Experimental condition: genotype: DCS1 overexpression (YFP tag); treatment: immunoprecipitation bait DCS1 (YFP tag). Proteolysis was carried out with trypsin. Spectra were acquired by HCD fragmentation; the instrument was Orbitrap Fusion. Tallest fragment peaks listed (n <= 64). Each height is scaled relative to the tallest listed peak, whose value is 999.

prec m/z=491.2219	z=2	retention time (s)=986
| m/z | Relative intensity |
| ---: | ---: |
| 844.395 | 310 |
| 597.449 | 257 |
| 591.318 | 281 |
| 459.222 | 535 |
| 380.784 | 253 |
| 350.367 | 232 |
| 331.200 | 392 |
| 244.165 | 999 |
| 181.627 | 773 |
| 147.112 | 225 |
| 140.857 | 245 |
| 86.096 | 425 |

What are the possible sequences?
{"M(ox)DQM(ox)LSPK": "confident"}

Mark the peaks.
86.10 (immonium L/I), 147.11 (y1), 244.17 (y2), 331.20 (y3), 459.22 (parent-CH4SO 2+), 591.32 (y5)

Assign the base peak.
The signal at m/z 244.165 is annotated y2: the last 2 residues (PK), charge 1+.